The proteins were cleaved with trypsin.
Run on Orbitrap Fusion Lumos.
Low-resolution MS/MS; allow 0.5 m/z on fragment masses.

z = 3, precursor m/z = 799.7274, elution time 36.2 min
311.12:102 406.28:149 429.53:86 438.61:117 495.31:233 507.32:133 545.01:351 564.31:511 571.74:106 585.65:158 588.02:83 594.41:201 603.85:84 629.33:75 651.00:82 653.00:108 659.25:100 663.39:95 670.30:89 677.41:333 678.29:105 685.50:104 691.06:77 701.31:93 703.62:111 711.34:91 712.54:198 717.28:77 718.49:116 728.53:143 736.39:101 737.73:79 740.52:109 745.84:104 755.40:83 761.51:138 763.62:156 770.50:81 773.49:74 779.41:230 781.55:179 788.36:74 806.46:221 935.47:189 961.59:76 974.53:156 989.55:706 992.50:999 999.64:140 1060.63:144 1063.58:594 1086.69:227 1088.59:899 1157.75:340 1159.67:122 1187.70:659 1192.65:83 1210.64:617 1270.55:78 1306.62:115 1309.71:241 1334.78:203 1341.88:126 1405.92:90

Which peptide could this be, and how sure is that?
#1 YRENDTPLVVFAGEELGTGSSR | 99%

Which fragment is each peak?
y4 406.28
b8²⁺ 495.31
y5 507.32
b9²⁺ 545.01
y6 564.31
b10²⁺ 594.41
y7 677.41
b12²⁺ 703.62
y15²⁺ 761.51
b6 779.41
y8-H2O 788.36
y8 806.46
y9 935.47
a8 961.59
y10-H2O 974.53
b8 989.55
y10 992.50
a9 1060.63
y11 1063.58
b9 1088.59
a10 1159.67
b10 1187.70
y12-H2O 1192.65
y12 1210.64
y13 1309.71
b11 1334.78
b12 1405.92

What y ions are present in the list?
y4, y5, y6, y7, y8, y9, y10, y11, y12, y13 and y15.

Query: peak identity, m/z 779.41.
The peak at m/z 779.41 is b6: the first 6 residues (YRENDT), charge 1+.